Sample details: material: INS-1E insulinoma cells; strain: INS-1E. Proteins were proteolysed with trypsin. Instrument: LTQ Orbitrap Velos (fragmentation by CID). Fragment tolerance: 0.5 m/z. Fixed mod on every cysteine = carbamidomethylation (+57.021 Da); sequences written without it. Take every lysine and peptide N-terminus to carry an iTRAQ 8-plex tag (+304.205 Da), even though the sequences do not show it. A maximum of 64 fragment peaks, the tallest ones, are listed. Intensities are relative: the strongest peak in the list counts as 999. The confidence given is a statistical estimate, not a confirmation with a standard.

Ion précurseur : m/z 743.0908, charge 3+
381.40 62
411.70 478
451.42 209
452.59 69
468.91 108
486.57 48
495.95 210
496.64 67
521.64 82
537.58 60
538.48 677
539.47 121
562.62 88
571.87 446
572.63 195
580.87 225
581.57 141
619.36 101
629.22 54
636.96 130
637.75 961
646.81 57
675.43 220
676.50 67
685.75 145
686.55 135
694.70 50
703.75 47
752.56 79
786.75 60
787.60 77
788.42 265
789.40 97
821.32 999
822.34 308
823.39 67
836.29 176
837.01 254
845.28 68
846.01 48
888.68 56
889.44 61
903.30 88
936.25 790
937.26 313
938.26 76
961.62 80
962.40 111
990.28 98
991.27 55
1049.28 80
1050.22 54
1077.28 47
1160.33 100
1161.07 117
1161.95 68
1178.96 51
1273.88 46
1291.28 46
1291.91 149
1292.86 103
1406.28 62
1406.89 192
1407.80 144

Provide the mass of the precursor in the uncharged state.
Take the m/z, subtract 1.00728, multiply what remains by 3, and you get 2226.251 Da.

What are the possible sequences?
{"GSLLIDSSTIDPSVSK": "confident, 99%"}

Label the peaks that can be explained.
411.70 is y5++; 451.42 is y1; 452.59 is y1 M+1; 468.91 is y6++; 495.95 is b7++; 538.48 is y2; 562.62 is b3; 580.87 is b9-H2O++; 619.36 is y9++ or y3-H2O; 637.75 is y3 or b10-H2O++; 675.43 is b4; 676.50 is b4 M+1; 752.56 is b12++; 788.42 is b5; 789.40 is b5 M+1; 821.32 is y5; 822.34 is y5 M+1; 936.25 is y6; 937.26 is y6 M+1; 1291.91 is b10; 1292.86 is b10 M+1; 1406.89 is b11; 1407.80 is b11 M+1